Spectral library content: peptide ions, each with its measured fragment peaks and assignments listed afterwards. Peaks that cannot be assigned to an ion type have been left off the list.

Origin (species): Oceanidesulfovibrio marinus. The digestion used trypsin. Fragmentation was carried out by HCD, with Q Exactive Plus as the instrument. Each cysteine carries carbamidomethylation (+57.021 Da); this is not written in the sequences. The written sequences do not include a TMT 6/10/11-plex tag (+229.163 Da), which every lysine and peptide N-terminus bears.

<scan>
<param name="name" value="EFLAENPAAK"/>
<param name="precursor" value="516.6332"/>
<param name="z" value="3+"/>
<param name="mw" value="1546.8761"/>
<mz>102.0554 120.0808 141.1022 169.0972 173.0922 201.0869 212.1033 226.0822 230.1701 240.1341 244.0929 308.2047 315.1296 331.2177 359.2125 376.2754 447.3126 478.2864 506.2811 510.9575 518.3498 591.3709 615.4024 619.3651 662.4089 690.4020 791.4498 819.4450 905.4926 916.4631 933.4878</mz>
<rel>188 19 199 181 17 88 34 124 172 27 50 599 43 19 134 406 1000 36 276 61 564 61 522 491 34 469 63 422 51 52 323</rel>
<ion>"imm(E)" "imm(F)" "PA-CO internal" "PA internal" "AE-CO internal" "AE internal" "NP internal" "EN-H2O internal" "cleaved tag" "PAA internal" "EN internal" "y4^2" "AEN internal" "a1" "b1" "y1" "y2" "a2" "b2" "prec-NH3^3" "y3" "a3" "y4" "b3" "a4" "b4" "a5" "b5" "a6" "b6-NH3" "b6"</ion>
</scan>
Estimated confidence: 99%

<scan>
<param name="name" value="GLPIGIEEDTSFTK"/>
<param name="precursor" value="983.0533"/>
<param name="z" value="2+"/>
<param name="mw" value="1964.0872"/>
<mz>183.1490 211.1440 230.1700 259.1959 268.1660 287.1913 372.2802 376.2751 400.2751 477.3226 497.3287 582.4179 610.4120 624.3912 667.4330 711.4236 752.5220 780.5172 783.4149 812.4709 909.5652 927.4999 974.0481 1038.6085 1056.5388 1153.6309 1185.5848 1254.6798 1298.6656 1341.7146 1355.6871 1565.8256 1589.8219</mz>
<rel>40 27 449 22 30 251 366 280 1000 158 46 83 193 86 114 78 38 108 130 276 58 83 161 33 87 161 125 29 43 21 163 362 29</rel>
<ion>"LP-CO internal" "LP internal" "cleaved tag" "a1" "PIG internal" "b1" "a2" "y1" "b2" "y2" "b3" "a4" "b4" "y3" "b5" "y4" "a6" "b6" "y12^2" "y5" "b7" "y6" "prec-H2O^2" "b8" "y7" "b9" "y8" "b10" "y9" "b11" "y10" "y12" "b13"</ion>
</scan>
Estimated confidence: 99%